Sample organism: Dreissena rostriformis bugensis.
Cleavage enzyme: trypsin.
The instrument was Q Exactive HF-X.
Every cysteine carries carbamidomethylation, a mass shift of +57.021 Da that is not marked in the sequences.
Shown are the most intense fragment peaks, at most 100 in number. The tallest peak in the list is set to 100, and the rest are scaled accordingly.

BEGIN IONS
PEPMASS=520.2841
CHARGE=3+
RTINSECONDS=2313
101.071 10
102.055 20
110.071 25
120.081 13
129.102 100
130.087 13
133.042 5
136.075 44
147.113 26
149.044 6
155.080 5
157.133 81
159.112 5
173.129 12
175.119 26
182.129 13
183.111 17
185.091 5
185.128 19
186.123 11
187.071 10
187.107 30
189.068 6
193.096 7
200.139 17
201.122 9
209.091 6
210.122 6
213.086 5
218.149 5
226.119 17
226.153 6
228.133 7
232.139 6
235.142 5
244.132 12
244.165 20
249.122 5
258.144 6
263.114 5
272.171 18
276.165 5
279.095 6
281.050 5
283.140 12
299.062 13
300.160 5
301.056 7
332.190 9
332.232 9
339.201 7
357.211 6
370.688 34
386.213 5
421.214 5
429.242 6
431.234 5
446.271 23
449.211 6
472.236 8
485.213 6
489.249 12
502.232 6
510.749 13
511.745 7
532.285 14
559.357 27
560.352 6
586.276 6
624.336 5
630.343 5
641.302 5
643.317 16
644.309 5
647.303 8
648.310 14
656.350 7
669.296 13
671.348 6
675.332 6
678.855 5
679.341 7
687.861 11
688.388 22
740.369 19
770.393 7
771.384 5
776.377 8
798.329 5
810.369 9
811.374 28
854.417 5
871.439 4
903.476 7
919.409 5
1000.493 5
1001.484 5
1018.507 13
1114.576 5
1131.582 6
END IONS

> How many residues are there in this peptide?
It contains 14 residues.

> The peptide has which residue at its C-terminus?
Lysine, written K.

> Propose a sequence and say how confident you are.
  AIDKLDNTEINGKK, firm, 99%

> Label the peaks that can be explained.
[(102.06, "E immonium"), (129.10, "y1-H2O"), (130.09, "y1-NH3"), (147.11, "y1"), (157.13, "a2"), (185.13, "b2"), (300.16, "b3"), (332.23, "y3"), (357.21, "IDK internal"), (386.21, "y7-H2O++"), (429.24, "y4-NH3"), (446.27, "y4"), (472.24, "DKLD internal"), (559.36, "y5"), (630.34, "y11++"), (656.35, "b6"), (678.86, "y12-H2O++"), (679.34, "y12-NH3++"), (687.86, "y12++"), (688.39, "y6"), (770.39, "b7"), (854.42, "b8-NH3"), (871.44, "b8"), (903.48, "y8"), (1000.49, "b9"), (1001.48, "y9-NH3"), (1018.51, "y9"), (1114.58, "y10-NH3"), (1131.58, "y10")]

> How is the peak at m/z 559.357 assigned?
m/z 559.357, ion y5, the last 5 residues (INGKK), charge 1+.

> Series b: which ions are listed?
b2, b3, b6, b7, b8 and b9.

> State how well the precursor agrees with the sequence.
The m/z should be 520.2860 in theory, so the error is -3.7 ppm.